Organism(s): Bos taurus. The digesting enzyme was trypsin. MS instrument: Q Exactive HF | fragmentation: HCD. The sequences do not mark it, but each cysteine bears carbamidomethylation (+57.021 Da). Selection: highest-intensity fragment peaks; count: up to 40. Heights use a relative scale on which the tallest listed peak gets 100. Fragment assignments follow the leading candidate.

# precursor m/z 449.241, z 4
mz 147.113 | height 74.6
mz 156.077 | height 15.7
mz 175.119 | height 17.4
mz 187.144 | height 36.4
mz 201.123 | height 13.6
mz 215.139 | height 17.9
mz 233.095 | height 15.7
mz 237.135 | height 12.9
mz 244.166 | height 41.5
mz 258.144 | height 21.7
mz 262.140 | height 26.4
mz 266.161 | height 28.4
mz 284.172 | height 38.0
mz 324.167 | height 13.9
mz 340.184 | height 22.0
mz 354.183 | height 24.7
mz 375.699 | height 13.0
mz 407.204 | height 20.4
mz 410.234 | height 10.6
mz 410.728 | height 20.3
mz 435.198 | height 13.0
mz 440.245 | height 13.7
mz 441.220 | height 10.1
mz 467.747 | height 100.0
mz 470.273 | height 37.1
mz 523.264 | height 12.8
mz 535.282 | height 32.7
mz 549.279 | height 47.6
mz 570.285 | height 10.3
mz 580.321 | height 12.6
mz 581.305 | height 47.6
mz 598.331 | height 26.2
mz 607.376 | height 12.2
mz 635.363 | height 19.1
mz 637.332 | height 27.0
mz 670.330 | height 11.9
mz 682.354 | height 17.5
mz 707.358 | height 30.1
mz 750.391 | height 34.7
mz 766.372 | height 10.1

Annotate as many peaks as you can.
467.747 = b(8)++ | 147.113 = y(1)+ | 549.279 = b(9)++ | 581.305 = y(5)-NH3+ | 284.172 = y(2)+ | 470.273 = y(4)+ | 707.358 = b(6)+ | 266.161 = y(2)-H2O+ | 598.331 = y(5)+ | 354.183 = b(6)++ | 410.728 = b(7)++ | 324.167 = internal-SVH | 201.123 = a(2)+ | 237.135 = internal-VH | 580.321 = y(5)-H2O+

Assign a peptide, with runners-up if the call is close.
* DLRQGHINYVQSVHK (99%)

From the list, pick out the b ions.
b6, b7, b8 and b9.

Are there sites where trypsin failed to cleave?
The enzyme failed to cut after R3, giving a count of 1.

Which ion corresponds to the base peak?
Ion: b(8)++. m/z: 467.747. Corresponds to the first 8 residues (DLRQGHIN), charge 2+.